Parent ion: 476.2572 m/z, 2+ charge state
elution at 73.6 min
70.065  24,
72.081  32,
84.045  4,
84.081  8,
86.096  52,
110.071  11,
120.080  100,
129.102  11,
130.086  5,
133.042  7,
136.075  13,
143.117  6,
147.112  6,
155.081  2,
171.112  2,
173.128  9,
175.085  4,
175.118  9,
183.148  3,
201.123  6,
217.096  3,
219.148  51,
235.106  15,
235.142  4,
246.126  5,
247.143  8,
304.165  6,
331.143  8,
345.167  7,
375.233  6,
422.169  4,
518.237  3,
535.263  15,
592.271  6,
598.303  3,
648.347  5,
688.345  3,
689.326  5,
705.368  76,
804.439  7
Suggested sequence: FVGLC(cam)ISR
Certainty: confident, 99%
Other contenders: none found
Modified residues: carbamidomethylation on C5
Theoretical neutral mass: 950.5008 Da
Explained intensity: 74%
Bond coverage: 6 of 7
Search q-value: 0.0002
Protein match: Large ribosomal subunit protein bL19m (MEDL_9361, A0A8S3QL13)
Position in protein: 129-136
Protein's organism: Mytilus edulis
Fragment ions:
70.065  24 ?,
72.081  32 imm. V,
84.045  4 ?,
84.081  8 ?,
86.096  52 imm. L/I,
110.071  11 ?,
120.080  100 imm. F,
129.102  11 ?,
130.086  5 ?,
133.042  7 imm. C(cam),
136.075  13 ?,
143.117  6 int GL-CO,
147.112  6 ?,
155.081  2 ?,
171.112  2 int GL,
173.128  9 int IS-CO,
175.085  4 ?,
175.118  9 y1,
183.148  3 ?,
201.123  6 int IS,
217.096  3 ?,
219.148  51 a2,
235.106  15 ?,
235.142  4 ?,
246.126  5 ?,
247.143  8 b2,
304.165  6 b3,
331.143  8 int GLC(cam),
345.167  7 ?,
375.233  6 y3,
422.169  4 ?,
518.237  3 y4-NH3,
535.263  15 y4,
592.271  6 ?,
598.303  3 ?,
648.347  5 y5,
688.345  3 y6-NH3,
689.326  5 ?,
705.368  76 y6,
804.439  7 y7

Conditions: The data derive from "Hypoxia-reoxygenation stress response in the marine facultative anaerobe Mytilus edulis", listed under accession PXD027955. Organism(s): Mytilus edulis. Sample conditions: material: digestive gland mitochondria; extract: phosphoprotein enrichment; treatment: normoxic control. Proteolysis: trypsin. Source instrument: Q Exactive.